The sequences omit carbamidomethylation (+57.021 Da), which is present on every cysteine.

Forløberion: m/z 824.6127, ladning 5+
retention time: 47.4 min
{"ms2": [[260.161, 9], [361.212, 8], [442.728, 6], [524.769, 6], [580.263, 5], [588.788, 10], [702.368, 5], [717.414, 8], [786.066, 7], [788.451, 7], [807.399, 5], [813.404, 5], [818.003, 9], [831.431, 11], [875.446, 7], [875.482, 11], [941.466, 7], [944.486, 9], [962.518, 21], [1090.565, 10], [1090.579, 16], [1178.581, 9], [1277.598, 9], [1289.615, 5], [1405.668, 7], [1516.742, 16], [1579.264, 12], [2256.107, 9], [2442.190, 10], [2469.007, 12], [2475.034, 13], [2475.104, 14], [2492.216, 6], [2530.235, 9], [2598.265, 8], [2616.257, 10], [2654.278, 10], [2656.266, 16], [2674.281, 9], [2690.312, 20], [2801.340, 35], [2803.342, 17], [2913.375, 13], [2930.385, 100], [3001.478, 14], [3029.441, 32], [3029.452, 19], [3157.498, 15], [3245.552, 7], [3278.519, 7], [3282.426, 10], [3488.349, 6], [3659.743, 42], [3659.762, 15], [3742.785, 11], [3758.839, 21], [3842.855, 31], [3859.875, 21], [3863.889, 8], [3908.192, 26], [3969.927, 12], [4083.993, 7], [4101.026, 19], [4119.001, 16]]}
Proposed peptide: RKDIENQYETQITQIEHEVSSSGQEVQSSAKEVTQL
Match confidence: 0.90
PTMs: none
Theoretical neutral mass: 4118.0040 Da
Precursor mass error: +5.6 ppm
Matched intensity: 59%
Bonds covered: 17 of 35
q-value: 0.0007
Protein: Keratin, type I cytoskeletal 9 (KRT9, P35527)
Protein positions: 338-373
Species: Homo sapiens
Termini: one end was not made by the enzyme
Stretches of unproven order: R1-Q7, Y8-E9, I12-E18, V19-S20, G23-Q24, K31-E32, Q35-L36
Fragment assignments: y2 260.16, y3 361.21, b7^2+ 442.73, b9-NH3^2+ 580.26, b9^2+ 588.79, y6 717.41, y7 788.45, y8 875.48, y9 962.52, y10 1090.58, b10 1277.60, b11 1405.67, b27^2+ 1579.26, b18 2256.11, b20 2442.19, b22-H2O 2598.27, b22 2616.26, b23-NH3 2656.27, b24 2801.34, b25-NH3 2913.38, b25 2930.39, b26 3029.44, b27 3157.50, b32 3659.74, b33 3758.84, b34-NH3 3842.86, b34 3859.88, b35-H2O 3969.93, parent 4119.00

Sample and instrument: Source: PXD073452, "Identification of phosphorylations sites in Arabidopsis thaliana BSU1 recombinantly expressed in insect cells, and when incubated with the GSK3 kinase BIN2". The sample material stems from Arabidopsis thaliana. Proteins were digested with chymotrypsin.